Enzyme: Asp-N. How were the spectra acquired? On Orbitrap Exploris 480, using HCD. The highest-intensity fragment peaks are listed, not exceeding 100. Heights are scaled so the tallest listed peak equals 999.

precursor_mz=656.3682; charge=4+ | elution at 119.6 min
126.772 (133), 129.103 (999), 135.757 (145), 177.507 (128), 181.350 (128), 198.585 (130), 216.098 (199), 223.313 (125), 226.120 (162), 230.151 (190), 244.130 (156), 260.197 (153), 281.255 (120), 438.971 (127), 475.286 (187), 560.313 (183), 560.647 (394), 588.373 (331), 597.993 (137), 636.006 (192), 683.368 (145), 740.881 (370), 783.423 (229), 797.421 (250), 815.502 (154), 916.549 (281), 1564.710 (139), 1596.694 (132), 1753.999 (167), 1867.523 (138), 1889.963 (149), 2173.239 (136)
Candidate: DKDKLKTC(cam)TFKDIITNLLNTKL, probable
Intensity explained: 33%; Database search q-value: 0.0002; Observed mass: 2621.444 Da
Identified fragments: 260.197 [y2+] | 475.286 [y4+] | 588.373 [y5+] | 815.502 [y7+] | 916.549 [y8+] | 244.130 [b2+] | 683.368 [b11++] | 740.881 [b12++] | 797.421 [b13++] | 226.120 [b2-H2O+]